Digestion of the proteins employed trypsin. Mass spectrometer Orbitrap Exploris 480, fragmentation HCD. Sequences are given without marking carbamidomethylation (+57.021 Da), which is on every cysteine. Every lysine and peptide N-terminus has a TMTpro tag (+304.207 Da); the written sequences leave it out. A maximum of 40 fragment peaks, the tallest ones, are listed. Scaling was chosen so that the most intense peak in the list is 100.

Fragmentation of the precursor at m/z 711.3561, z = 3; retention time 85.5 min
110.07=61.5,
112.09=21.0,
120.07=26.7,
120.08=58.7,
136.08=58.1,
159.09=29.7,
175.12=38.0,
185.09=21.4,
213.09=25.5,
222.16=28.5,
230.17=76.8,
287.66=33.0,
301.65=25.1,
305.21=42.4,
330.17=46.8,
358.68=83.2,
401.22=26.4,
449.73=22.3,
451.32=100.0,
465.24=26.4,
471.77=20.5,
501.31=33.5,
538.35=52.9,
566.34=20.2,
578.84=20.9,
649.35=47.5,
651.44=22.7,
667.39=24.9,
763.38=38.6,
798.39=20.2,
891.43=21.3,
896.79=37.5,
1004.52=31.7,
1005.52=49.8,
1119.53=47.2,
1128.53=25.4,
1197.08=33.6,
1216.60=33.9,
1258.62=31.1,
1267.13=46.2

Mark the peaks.
175.12: y1 +R
763.38: y6
891.43: y7 +Q
1004.52: y8 +L
1216.60: y10 +PD
465.24: b1 +C
301.65: b2^2 +H
330.17: b3^2 +G
358.68: b4^2 +G
1128.53: b8
449.73: b6-H2O^2
110.07: immonium H
112.09: immonium R-NH3
305.21: cleaved tag

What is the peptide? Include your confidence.
CHGGLSPDLQSMEQIR (0.99)

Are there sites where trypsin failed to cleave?
The peptide contains none.

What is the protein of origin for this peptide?
Serine/threonine-protein phosphatase PP1-alpha catalytic subunit (PPP1CA, P62136), residues 172 to 187; the same sequence is also encoded elsewhere (other genes: 2).

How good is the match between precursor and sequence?
A theoretical m/z of 711.3564 puts the error at -0.5 ppm.

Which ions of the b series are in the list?
b1, b2, b3, b4 and b8.